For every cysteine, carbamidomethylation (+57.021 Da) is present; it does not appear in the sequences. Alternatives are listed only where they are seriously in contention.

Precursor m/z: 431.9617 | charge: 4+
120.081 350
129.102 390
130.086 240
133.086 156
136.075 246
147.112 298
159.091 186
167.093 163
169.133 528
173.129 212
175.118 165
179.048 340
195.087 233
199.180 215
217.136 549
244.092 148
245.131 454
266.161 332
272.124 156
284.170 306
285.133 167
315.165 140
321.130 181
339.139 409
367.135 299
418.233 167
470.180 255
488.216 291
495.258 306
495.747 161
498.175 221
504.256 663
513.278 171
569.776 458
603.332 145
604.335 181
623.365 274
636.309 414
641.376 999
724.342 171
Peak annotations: {"147.112": "y1", "284.170": "y2", "641.376": "y5", "418.233": "y7^2+", "504.256": "y9^2+", "569.776": "y10^2+", "245.131": "b2", "488.216": "b5", "129.102": "y1-H2O", "130.086": "y1-NH3", "266.161": "y2-H2O", "495.747": "y9-NH3^2+", "217.136": "a2", "167.093": "internal GH-CO", "195.087": "internal GH", "244.092": "internal AN(deam)G", "272.124": "internal N(deam)GV", "285.133": "internal FH", "367.135": "internal GDGH", "120.081": "immonium F"}
Sequence: LMAN(deam)GVMGDGHPLFHK
Confidence: confident, 99%
Close rivals: nothing close
Molecular formula: C76H117N21O21S2; Precursor error: +0.2 ppm; Intensity explained: 58%; Species: Homo sapiens

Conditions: The sample under study is from Homo sapiens. Proteins were proteolysed with trypsin. Method used for fragmentation: HCD.